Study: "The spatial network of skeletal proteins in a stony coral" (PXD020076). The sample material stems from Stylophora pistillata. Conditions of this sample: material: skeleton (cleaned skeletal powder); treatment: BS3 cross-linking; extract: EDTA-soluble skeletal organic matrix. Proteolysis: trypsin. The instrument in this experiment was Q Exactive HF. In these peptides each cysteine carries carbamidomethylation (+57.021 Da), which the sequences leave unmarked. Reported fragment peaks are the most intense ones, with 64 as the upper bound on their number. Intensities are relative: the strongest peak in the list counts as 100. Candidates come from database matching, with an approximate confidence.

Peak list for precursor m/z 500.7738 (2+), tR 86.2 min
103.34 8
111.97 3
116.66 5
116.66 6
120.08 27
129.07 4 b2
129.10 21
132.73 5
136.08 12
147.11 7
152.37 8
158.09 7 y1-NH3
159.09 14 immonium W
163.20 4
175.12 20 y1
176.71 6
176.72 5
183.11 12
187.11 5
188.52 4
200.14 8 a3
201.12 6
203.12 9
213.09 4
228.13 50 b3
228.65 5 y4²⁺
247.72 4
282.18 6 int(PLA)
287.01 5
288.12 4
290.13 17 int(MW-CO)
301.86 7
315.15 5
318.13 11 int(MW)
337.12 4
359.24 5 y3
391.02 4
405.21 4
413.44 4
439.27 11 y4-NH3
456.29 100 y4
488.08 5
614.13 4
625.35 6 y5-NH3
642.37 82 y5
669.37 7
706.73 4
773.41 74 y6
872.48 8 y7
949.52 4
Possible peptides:
1) GAVMWPLAR, probability 99%
Modifications: none; Chemical formula: C46H73N13O10S; Error: +0.6 ppm; Matched intensity: 66%; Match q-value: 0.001; Protein: Collagenase 3 (MMP13, A0A2B4SM34); Residues: 250-258; Residues the ladder does not order: G1-A2, L7-A8